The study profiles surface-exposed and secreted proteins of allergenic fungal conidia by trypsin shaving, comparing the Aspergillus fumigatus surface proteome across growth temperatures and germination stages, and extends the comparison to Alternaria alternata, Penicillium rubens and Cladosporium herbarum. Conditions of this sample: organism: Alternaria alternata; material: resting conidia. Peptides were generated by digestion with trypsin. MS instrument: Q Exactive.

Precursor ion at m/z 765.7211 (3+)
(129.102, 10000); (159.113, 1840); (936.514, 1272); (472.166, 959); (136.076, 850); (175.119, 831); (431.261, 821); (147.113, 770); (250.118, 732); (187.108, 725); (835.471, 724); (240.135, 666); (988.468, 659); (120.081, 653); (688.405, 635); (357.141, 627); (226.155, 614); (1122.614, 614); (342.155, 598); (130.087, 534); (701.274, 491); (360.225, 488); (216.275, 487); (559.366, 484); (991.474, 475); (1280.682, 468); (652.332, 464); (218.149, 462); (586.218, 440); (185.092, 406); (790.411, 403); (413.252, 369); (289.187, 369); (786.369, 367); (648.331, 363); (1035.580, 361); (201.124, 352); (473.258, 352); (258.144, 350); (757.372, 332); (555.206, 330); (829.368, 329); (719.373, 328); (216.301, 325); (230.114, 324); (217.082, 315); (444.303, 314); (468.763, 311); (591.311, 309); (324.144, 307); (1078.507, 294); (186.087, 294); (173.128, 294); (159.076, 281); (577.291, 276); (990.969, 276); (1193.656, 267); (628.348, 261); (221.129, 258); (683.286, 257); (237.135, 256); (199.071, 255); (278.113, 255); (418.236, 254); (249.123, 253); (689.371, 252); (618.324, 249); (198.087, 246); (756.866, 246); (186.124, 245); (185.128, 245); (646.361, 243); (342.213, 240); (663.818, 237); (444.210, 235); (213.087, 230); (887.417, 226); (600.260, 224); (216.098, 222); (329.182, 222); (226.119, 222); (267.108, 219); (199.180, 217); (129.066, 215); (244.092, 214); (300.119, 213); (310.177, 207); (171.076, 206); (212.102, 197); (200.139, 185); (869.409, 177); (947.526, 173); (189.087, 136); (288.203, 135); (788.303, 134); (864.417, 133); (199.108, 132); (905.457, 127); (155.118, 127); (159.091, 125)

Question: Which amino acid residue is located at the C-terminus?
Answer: Residue: lysine (K).

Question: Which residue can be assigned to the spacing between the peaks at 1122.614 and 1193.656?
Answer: Measured gap 71.042 versus residue mass 71.037: a match to alanine (A).

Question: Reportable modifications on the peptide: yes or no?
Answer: No modifications to list.

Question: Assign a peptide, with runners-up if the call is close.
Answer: SVKPSGDDTQSASVTFEKAAAAK
Confidence: high, 99%
Alternatives: none close

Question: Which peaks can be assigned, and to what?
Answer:
| m/z | ion |
|---|---|
| 147.113 | y1 |
| 218.149 | y2 |
| 289.187 | y3 |
| 360.225 | y4 |
| 431.261 | y5 |
| 559.366 | y6 |
| 688.405 | y7 |
| 835.471 | y8 |
| 418.236 | y8(2+) |
| 936.514 | y9 |
| 468.763 | y9(2+) |
| 1035.580 | y10 |
| 1122.614 | y11 |
| 1193.656 | y12 |
| 1280.682 | y13 |
| 990.969 | y20(2+) |
| 187.108 | b2 |
| 786.369 | b8 |
| 887.417 | b9 |
| 444.210 | b9(2+) |
| 129.102 | y1-H2O |
| 130.087 | y1-NH3 |
| 200.139 | y2-H2O |
| 201.124 | y2-NH3 |
| 342.213 | y4-H2O |
| 869.409 | b9-H2O |
| 159.113 | a2 |
| 240.135 | ASV-H2O internal |
| 258.144 | ASV internal |
| 329.182 | EKA internal |
| 357.141 | PSGD internal |
| 472.166 | PSGDD internal |
| 120.081 | imm(F) |
| 991.474 | y20(2+)+i |

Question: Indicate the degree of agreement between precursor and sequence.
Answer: Theoretical m/z = 765.7203, thus error = +1.1 ppm.

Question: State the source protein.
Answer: RNA-binding protein Vip1 (AA0117_g870, A0A177DWJ5, Alternaria alternata), residues 33 to 55.